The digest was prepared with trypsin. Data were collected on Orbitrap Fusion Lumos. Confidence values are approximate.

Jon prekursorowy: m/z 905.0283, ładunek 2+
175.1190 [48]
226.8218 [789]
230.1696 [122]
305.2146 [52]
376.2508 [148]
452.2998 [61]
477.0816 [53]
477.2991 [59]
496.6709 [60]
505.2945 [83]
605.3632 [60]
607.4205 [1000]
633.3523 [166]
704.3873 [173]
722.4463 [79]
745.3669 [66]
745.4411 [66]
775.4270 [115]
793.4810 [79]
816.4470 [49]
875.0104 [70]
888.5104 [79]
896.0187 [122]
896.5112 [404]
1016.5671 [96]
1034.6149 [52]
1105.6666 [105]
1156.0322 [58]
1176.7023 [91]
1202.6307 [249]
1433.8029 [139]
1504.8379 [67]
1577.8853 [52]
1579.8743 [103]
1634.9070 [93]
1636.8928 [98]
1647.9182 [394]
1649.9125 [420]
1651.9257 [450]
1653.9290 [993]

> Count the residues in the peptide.
11 residues in total.

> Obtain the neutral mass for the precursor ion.
Using (m/z − 1.00728) × 2, the mass is 1808.042 Da.

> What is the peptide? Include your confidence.
[+304.2071]-AEQAALQADK[+304.2071]R
Match confidence: almost certain
Could also be: none found

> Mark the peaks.
175.12 (y1), 305.21 (tag ion), 376.25 (b1), 477.30 (a2), 505.29 (b2), 605.36 (a3), 607.42 (y2), 633.35 (b3), 704.39 (b4), 722.45 (y3), 775.43 (b5), 793.48 (y4), 888.51 (b6), 896.02 (prec-H2O²⁺), 896.51 (prec-NH3²⁺), 1016.57 (b7), 1105.67 (y7), 1176.70 (y8), 1202.63 (b9), 1433.80 (y10)

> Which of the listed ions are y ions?
y1, y2, y3, y4, y7, y8 and y10.

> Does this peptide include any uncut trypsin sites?
1, namely after K10.